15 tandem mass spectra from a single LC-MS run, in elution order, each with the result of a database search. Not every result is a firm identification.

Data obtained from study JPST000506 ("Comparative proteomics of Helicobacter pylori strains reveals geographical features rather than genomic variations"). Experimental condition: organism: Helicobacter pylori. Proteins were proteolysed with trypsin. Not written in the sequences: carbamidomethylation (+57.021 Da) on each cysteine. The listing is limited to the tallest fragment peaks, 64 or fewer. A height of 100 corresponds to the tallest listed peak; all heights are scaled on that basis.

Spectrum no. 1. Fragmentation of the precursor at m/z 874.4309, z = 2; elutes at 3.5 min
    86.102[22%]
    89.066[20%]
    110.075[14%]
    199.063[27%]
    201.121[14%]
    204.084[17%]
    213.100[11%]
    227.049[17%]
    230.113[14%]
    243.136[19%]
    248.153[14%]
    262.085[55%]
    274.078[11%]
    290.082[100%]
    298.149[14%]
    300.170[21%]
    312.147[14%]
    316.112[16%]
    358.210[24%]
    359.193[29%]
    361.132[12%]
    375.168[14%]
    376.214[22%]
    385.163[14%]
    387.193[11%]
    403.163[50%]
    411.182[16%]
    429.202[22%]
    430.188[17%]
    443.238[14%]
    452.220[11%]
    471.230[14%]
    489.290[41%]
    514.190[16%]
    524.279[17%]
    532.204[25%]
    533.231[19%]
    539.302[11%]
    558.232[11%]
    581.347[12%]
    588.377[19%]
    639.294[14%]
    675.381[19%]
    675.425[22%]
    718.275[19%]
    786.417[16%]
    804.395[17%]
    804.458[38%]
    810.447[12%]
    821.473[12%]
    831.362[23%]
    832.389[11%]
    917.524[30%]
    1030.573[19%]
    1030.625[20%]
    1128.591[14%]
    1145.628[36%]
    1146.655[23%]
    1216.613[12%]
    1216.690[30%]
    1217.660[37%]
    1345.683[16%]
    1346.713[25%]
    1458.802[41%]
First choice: CELEADLIESVLQTK
Posterior probability: 99%
Mods: only the fixed ones; Explained intensity: 48%; Stretches of unproven order: C1-E2, E9-S10, V11-L12, Q13-K15
Ions assigned: 230.113 (QT internal) | 243.136 (EL internal) | 262.085 (a2+) | 290.082 (b2+) | 358.210 (y3-H2O+) | 359.193 (y3-NH3+) | 375.168 (a3+) | 376.214 (y3+) | 385.163 (b3-H2O+) | 403.163 (b3+) | 429.202 (LEAD internal) | 514.190 (b4-H2O+) | 532.204 (b4+) | 588.377 (y5+) | 718.275 (b6+) | 804.458 (y7+) | 831.362 (b7+) | 917.524 (y8+) | 1030.625 (y9+) | 1145.628 (y10+) | 1216.690 (y11+) | 1458.802 (y13+)

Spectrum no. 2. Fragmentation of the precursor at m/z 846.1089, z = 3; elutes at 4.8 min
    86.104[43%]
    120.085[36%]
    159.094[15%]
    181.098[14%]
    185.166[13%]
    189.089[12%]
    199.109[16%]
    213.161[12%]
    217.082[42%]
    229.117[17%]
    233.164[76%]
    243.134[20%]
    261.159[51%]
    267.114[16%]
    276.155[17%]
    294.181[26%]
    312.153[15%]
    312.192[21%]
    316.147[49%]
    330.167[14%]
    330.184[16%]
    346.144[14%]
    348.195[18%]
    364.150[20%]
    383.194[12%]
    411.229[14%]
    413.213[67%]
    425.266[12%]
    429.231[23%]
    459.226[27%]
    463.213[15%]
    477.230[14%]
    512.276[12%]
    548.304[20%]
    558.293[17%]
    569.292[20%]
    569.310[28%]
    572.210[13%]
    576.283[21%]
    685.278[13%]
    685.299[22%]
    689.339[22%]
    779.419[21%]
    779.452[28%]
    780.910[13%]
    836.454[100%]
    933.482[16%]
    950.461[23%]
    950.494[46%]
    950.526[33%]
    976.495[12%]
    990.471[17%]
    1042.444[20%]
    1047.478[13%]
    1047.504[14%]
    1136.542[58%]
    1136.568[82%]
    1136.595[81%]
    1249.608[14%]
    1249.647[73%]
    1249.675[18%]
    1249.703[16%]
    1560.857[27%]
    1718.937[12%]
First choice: LFSEVIESAPTILWNGPLGVHEK
Posterior probability: 50%
Could also be: LFSEVIESAPTIIWNGPLGVHEK [50%]
The sequence fits with Ile and with Leu.
Ions assigned for the leading candidate: 159.094 (immonium W) | 181.098 (PT-H2O internal) | 185.166 (VI-CO internal) | 189.089 (SE-CO internal) | 199.109 (PT internal) | 213.161 (VI internal) | 217.082 (SE internal) | 229.117 (EV internal) | 233.164 (a2+) | 243.134 (IE internal) | 261.159 (b2+) | 276.155 (y2+) | 294.181 (PTI-H2O internal) | 312.153 (IES-H2O internal) | 312.192 (PTI internal) | 316.147 (SEV internal) | 330.167 (IES internal) | 330.184 (b3-H2O+) | 348.195 (b3+) | 364.150 (FSE internal) | 413.213 (y3+) | 429.231 (SEVI internal) | 459.226 (b4-H2O+) | 477.230 (b4+) | 512.276 (y4+) | 558.293 (b5-H2O+) | 569.310 (y5+) | 779.452 (y7+) | 836.454 (y8+) | 933.482 (y9-NH3+) | 950.494 (y9+) | 976.495 (b9+) | 1136.595 (y10+) | 1249.675 (y11+) | 1560.857 (y14+) | 1718.937 (y16+)

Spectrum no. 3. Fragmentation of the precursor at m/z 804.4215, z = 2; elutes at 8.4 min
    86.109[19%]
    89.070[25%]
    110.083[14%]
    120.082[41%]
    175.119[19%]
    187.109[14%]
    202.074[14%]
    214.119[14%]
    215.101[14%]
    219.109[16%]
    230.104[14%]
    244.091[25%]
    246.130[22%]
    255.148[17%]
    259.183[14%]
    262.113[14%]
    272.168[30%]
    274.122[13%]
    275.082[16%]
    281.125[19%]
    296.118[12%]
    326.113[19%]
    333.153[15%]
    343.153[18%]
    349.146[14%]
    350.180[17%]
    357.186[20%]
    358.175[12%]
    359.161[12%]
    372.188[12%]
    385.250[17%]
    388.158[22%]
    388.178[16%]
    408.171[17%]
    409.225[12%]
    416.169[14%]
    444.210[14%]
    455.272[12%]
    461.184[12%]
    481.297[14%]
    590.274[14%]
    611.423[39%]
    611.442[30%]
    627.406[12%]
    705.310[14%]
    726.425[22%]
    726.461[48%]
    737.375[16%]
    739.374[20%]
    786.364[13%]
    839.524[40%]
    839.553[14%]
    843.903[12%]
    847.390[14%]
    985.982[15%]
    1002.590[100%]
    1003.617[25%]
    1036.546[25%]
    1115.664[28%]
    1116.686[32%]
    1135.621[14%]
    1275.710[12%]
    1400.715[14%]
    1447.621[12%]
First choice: FANCLYLDLILPR
Posterior probability: 99%
Mods: only the fixed ones; Explained intensity: 35%; Stretches of unproven order: F1-A2
Ions assigned: 120.082 (immonium F) | 175.119 (y1+) | 219.109 (b2+) | 255.148 (y2-NH3+) | 272.168 (y2+) | 333.153 (b3+) | 385.250 (y3+) | 388.158 (NCL internal) | 611.423 (y5+) | 726.461 (y6+) | 839.524 (y7+) | 1002.590 (y8+) | 1115.664 (y9+) | 1275.710 (y10+)

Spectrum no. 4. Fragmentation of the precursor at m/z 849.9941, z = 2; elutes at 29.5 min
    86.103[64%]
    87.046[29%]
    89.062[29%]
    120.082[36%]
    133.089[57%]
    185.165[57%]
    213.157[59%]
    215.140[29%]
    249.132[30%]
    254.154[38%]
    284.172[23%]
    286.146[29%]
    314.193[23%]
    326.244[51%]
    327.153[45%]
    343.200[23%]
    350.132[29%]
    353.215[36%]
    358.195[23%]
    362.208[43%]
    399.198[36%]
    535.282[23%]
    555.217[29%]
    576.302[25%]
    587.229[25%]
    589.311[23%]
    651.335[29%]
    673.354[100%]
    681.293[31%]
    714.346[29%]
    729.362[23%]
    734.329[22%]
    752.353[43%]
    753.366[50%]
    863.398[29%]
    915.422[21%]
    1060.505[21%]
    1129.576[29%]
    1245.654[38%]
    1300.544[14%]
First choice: unassigned

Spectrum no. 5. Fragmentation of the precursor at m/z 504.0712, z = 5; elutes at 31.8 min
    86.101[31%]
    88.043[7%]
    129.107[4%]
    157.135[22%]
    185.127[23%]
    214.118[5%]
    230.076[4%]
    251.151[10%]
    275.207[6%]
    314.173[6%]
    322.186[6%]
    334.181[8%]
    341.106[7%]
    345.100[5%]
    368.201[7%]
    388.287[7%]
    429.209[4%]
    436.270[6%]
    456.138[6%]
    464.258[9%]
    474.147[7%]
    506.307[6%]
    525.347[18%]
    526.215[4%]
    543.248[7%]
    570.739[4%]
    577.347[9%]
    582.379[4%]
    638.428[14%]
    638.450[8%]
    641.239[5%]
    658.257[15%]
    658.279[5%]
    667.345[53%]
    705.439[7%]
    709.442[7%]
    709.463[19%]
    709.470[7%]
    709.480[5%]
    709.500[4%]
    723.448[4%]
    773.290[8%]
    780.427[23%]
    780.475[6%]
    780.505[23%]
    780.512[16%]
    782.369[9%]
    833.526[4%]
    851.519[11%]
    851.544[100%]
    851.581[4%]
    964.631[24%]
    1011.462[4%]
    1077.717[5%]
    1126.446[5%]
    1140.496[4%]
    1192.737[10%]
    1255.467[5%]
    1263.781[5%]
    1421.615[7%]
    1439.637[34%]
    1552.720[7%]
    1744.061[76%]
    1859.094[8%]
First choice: ALEDNDDPNRIADLIAAALHLKK
Posterior probability: 99%
Mods: none; Explained intensity: 61%; Stretches of unproven order: A1-L2, D4-N5, P8-R10
Ions assigned: 157.135 (a2+) | 185.127 (b2+) | 214.118 (AAA internal) | 230.076 (DN internal) | 251.151 (LH internal) | 275.207 (y2+) | 314.173 (b3+) | 322.186 (ALH internal) | 368.201 (PNR internal) | 388.287 (y3+) | 474.147 (EDND internal) | 525.347 (y4+) | 526.215 (b5-NH3+) | 543.248 (b5+) | 570.739 (b10++) | 638.428 (y5+) | 641.239 (b6-NH3+) | 658.257 (b6+) | 709.470 (y6+) | 773.290 (b7+) | 780.512 (y7+) | 851.544 (y8+) | 964.631 (y9+) | 1077.717 (y10+) | 1140.496 (b10+) | 1192.737 (y11+) | 1263.781 (y12+) | 1421.615 (b13-H2O+) | 1439.637 (b13+) | 1552.720 (b14+) | 1744.061 (y16+) | 1859.094 (y17+)

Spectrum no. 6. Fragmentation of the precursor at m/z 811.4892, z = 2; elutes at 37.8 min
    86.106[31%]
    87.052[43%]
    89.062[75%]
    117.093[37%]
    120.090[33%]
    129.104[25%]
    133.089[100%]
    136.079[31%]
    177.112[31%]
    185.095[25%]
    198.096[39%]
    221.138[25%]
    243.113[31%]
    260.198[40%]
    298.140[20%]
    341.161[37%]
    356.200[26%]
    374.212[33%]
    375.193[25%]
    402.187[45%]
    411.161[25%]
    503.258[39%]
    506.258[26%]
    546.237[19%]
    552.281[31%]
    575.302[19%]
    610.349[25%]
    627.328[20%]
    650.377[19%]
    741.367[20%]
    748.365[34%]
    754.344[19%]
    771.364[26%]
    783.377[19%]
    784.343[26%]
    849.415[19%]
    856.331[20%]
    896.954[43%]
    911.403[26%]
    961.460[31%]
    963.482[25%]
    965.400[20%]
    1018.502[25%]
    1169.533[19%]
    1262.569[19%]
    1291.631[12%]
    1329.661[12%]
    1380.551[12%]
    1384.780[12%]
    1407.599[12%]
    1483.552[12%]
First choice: no confident match

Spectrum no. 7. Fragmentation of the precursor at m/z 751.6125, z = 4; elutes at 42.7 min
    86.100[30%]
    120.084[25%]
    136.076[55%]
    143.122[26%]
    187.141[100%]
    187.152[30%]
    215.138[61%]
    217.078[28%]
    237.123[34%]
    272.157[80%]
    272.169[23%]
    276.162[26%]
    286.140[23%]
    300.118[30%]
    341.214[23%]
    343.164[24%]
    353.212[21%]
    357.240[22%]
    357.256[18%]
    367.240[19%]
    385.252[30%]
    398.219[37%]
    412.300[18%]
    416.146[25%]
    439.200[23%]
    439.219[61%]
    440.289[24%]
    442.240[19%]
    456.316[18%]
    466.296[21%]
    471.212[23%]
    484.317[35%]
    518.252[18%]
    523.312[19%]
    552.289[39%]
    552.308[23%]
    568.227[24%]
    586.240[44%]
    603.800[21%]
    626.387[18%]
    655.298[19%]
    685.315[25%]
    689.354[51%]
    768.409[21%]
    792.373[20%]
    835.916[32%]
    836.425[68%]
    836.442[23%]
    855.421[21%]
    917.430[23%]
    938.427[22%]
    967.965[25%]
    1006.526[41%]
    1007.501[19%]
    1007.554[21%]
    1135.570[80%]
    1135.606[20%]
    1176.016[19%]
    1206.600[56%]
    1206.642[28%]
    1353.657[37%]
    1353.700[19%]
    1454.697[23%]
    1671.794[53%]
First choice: TIGLVGLGDQDTYSETFAEGIFHIYEK
Posterior probability: 99%
Mods: none; Explained intensity: 53%; Stretches of unproven order: T1-I2, G6-D11, G20-I21, Y25-K27
Ions assigned: 120.084 (immonium F) | 136.076 (immonium Y) | 187.141 (a2+) | 215.138 (b2+) | 272.157 (b3+) | 286.140 (LGD internal) | 367.240 (b4-H2O+) | 385.252 (b4+) | 398.219 (IFH internal) | 439.219 (y3+) | 456.316 (a5+) | 466.296 (b5-H2O+) | 484.317 (b5+) | 523.312 (b6-H2O+) | 552.308 (y4+) | 603.800 (y10++) | 689.354 (y5+) | 792.373 (y13++) | 835.916 (y14++) | 836.425 (y6+) | 917.430 (y15++) | 967.965 (y16++) | 1006.526 (y8+) | 1135.570 (y9+) | 1206.600 (y10+) | 1353.700 (y11+) | 1454.697 (y12+)

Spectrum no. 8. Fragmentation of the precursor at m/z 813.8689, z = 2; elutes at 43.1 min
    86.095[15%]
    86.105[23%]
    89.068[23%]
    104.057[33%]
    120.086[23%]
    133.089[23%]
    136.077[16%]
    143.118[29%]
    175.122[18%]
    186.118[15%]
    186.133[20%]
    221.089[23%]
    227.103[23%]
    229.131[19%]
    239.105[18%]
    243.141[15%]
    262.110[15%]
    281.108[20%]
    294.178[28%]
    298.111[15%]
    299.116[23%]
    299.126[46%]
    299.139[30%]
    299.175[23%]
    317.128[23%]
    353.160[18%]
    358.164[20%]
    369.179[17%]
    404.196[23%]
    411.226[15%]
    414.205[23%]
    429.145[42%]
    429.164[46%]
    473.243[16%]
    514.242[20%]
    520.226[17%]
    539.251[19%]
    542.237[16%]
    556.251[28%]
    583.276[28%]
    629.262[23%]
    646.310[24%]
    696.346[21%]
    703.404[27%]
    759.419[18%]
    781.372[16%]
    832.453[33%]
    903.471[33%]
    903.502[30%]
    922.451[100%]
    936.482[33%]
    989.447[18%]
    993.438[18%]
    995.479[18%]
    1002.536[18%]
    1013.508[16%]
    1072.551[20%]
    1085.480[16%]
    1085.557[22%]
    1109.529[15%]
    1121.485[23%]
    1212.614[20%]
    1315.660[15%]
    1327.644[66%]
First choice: (-17.03)-QWMLYPEISSDFK
Posterior probability: 99%
Mods: cyclisation to pyroglutamate on the N-terminus; Explained intensity: 21%; Stretches of unproven order: Q1-W2, P6-E7, S9-D11, F12-K13
Ions assigned: 86.095 (immonium L/I) | 136.077 (immonium Y) | 294.178 (y2+) | 298.111 (b2+) | 404.196 (y7-H2O++) | 429.164 (b3+) | 514.242 (a4+) | 542.237 (b4+) | 583.276 (y5+) | 696.346 (y6+) | 922.451 (y8+)

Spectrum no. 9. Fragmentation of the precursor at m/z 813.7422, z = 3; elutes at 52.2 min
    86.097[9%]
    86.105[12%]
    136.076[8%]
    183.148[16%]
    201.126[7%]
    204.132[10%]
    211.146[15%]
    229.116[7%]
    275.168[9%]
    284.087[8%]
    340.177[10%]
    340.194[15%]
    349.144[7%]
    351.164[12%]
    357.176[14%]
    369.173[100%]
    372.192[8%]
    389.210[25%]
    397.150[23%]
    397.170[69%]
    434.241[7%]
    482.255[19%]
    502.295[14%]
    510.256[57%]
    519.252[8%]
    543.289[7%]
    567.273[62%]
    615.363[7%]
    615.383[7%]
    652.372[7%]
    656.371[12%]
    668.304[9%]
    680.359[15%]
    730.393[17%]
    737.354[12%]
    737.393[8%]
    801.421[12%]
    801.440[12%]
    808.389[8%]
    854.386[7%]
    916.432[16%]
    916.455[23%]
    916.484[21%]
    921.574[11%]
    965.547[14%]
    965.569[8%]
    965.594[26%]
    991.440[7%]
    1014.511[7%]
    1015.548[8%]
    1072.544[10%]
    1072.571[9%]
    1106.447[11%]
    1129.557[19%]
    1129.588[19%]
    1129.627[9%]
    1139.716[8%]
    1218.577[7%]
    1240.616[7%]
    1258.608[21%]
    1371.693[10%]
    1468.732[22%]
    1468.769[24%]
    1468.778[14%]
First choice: MLNLAHQVGQTINPENLTGNFK
Posterior probability: 40%
Could also be: MLNLAHQVGQTLNPENLTGNFK [20%]; TPPTTHQKPKTHATTNAHTNQK [5%]
Ions assigned for the leading candidate: 86.097 (immonium L/I) | 340.194 (y6++) | 510.256 (y9++) | 543.289 (b5+) | 567.273 (y10++) | 680.359 (b6+) | 808.389 (b7+)

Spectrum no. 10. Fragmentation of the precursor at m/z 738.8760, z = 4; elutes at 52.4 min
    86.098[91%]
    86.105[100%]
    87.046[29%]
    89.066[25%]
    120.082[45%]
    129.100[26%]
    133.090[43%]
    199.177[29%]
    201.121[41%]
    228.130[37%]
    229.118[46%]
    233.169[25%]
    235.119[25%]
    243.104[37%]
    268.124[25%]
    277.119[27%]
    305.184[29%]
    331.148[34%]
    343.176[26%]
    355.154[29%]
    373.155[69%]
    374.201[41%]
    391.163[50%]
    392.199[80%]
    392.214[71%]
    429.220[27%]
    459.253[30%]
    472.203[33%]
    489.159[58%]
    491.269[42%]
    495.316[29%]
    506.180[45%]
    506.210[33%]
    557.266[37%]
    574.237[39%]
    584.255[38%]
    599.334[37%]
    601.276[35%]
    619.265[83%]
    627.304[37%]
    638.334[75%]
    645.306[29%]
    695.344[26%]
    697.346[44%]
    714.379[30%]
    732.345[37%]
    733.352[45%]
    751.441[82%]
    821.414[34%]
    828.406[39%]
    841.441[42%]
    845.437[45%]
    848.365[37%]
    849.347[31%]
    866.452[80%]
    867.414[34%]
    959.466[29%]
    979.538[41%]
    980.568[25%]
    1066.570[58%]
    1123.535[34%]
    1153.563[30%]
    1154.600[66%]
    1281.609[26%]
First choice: IDNEFIINPSTSLLNQSSLDLFVSGTK
Posterior probability: 90%
Mods: none; Explained intensity: 35%; Stretches of unproven order: I1-D2, N3-E4, P9-S17, L21-V23, G25-K27
Ions assigned: 86.098 (immonium L/I) | 120.082 (immonium F) | 129.100 (y1-H2O+) | 201.121 (a2+) | 229.118 (b2+) | 305.184 (y3+) | 374.201 (y4-H2O+) | 392.214 (y4+) | 472.203 (b4+) | 599.334 (PSTSLL internal) | 619.265 (b5+) | 732.345 (b6+) | 751.441 (y7+) | 828.406 (b7-NH3+) | 845.437 (b7+) | 866.452 (y8+) | 959.466 (b8+) | 979.538 (y9+) | 1066.570 (y10+)

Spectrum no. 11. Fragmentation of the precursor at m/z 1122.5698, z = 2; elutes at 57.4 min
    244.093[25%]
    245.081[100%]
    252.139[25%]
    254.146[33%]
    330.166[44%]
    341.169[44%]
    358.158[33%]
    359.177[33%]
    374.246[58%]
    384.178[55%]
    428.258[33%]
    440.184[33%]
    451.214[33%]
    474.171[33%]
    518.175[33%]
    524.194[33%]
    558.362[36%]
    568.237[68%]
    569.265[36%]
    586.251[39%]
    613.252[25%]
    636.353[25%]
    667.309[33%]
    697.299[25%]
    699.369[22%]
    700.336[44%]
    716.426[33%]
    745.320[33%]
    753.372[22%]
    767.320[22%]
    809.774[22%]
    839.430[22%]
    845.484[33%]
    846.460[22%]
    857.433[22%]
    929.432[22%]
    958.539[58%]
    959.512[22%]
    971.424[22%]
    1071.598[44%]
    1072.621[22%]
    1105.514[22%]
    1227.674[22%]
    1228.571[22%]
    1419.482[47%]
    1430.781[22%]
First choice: DELSDAIDSNLILEASAINIK
Posterior probability: 90%
Mods: none; Explained intensity: 27%; Stretches of unproven order: D1-E2, S4-I12, A15-S16, A17-I18, N19-K21
Ions assigned: 245.081 (b2+) | 330.166 (a3+) | 358.158 (b3+) | 374.246 (y3+) | 558.362 (y5+) | 613.252 (b6-H2O+) | 716.426 (y7+) | 845.484 (y8+) | 958.539 (y9+)

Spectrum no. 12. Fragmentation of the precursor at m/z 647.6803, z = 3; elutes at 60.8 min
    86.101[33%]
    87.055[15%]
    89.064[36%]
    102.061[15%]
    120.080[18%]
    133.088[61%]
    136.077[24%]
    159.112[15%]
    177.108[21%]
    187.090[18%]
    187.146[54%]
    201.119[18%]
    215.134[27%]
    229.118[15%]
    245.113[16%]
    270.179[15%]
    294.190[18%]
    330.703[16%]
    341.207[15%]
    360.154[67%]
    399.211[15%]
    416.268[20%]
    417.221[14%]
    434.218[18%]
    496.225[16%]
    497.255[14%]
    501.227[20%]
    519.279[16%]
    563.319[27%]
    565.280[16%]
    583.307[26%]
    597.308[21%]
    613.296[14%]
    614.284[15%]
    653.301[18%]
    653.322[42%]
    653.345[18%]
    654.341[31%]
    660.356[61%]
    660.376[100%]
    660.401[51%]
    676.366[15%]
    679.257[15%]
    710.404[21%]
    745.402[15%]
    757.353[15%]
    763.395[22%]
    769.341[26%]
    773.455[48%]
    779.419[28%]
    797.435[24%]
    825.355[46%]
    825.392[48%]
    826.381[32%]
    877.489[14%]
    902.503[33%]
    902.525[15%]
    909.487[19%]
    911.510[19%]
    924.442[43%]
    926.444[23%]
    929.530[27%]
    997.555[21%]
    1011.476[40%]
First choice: LSLSFGSAYIELPFQIR
Posterior probability: 90%
Mods: none; Explained intensity: 26%; Stretches of unproven order: L1-S2, L3-A8, Q15-R17
Ions assigned: 120.080 (immonium F) | 136.077 (immonium Y) | 201.119 (b2+) | 416.268 (y3+) | 519.279 (YIEL internal) | 563.319 (y4+) | 660.356 (y11-NH3++) | 660.376 (y5+) | 745.402 (b8-H2O+) | 763.395 (b8+) | 773.455 (y6+) | 902.503 (y7+) | 926.444 (b9+) | 997.555 (y8-H2O+)

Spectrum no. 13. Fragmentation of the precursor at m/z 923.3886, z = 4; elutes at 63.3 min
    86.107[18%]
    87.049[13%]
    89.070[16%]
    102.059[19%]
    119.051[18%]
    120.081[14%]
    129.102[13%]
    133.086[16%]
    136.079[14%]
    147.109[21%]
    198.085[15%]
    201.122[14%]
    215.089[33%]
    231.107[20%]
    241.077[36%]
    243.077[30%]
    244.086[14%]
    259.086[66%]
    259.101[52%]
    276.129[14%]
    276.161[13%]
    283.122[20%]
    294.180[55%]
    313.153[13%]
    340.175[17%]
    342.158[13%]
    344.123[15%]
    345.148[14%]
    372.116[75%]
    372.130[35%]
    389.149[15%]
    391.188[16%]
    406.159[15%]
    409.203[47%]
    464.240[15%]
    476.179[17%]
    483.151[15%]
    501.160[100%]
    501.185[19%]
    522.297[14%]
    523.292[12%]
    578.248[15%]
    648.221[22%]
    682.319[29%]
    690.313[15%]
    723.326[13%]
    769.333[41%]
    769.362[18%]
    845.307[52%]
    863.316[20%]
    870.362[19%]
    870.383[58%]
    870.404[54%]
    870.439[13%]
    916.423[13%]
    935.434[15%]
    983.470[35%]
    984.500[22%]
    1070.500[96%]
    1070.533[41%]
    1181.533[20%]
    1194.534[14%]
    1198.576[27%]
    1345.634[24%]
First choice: no peptide assigned

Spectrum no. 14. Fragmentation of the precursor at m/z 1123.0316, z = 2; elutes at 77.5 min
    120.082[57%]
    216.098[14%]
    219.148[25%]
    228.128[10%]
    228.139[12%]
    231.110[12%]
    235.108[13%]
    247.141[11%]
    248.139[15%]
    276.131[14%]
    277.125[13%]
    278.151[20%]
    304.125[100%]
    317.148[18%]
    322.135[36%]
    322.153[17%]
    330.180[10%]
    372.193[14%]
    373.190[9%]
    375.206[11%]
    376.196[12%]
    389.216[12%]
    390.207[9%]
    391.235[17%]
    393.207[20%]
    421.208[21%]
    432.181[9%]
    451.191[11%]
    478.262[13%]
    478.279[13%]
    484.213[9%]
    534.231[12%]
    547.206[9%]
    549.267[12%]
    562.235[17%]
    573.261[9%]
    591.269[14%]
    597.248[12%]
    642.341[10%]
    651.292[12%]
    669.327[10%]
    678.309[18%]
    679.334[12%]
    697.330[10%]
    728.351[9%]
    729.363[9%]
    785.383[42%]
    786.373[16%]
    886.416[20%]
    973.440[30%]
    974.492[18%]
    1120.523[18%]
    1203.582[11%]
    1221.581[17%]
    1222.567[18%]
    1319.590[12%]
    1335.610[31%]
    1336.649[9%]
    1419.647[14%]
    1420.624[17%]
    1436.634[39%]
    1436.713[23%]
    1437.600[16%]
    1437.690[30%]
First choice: SSFVQFLTNTFSTGSYSLMK
Posterior probability: 99%
Mods: none; Explained intensity: 49%; Stretches of unproven order: S1-F3, F6-L7, S15-Y16, M19-K20
Ions assigned: 120.082 (immonium F) | 278.151 (y2+) | 304.125 (b3-H2O+) | 322.135 (b3+) | 389.216 (QFL internal) | 391.235 (y3+) | 393.207 (a4+) | 421.208 (b4+) | 478.262 (y4+) | 549.267 (b5+) | 678.309 (b6-H2O+) | 728.351 (y6+) | 785.383 (y7+) | 886.416 (y8+) | 973.440 (y9+) | 1120.523 (y10+) | 1203.582 (y11-H2O+) | 1221.581 (y11+) | 1335.610 (y12+) | 1419.647 (y13-NH3+) | 1436.634 (y13+)

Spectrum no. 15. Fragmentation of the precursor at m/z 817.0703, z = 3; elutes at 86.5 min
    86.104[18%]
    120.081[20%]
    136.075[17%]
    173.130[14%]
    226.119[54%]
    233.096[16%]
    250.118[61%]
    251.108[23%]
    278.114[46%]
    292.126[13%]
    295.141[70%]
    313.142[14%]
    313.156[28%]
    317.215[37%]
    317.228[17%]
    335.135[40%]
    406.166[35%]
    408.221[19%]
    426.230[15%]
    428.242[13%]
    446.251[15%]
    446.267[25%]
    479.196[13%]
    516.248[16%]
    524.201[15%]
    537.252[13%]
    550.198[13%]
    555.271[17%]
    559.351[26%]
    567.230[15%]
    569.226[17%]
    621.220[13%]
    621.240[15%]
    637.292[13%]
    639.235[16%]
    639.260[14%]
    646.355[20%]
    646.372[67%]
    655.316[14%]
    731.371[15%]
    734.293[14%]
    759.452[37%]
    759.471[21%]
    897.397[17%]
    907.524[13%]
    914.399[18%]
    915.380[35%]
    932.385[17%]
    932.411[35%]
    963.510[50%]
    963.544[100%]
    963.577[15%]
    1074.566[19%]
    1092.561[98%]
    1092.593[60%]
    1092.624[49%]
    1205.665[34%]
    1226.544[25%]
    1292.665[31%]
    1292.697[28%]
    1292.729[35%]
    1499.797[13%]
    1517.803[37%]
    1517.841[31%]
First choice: NYGAYSYLPQSIEGFLSLEGLK
Posterior probability: 99%
Mods: none; Explained intensity: 54%; Stretches of unproven order: N1-Y2, S6-L8, P9-Q10, G14-F15, G20-K22
Ions assigned: 120.081 (immonium F) | 136.075 (immonium Y) | 226.119 (PQ internal) | 250.118 (a2+) | 278.114 (b2+) | 292.126 (YGA internal) | 317.215 (y3+) | 335.135 (b3+) | 406.166 (b4+) | 426.230 (LPQS internal) | 428.242 (y4-H2O+) | 446.267 (y4+) | 555.271 (PQSIE internal) | 559.351 (y5+) | 569.226 (b5+) | 639.235 (b6-NH3+) | 646.372 (y6+) | 759.452 (y7+) | 914.399 (b8-H2O+) | 915.380 (b8-NH3+) | 932.411 (b8+) | 963.544 (y9+) | 1074.566 (y10-H2O+) | 1092.593 (y10+) | 1205.665 (y11+) | 1226.544 (b11-H2O+) | 1292.697 (y12+) | 1499.797 (y14-H2O+) | 1517.803 (y14+)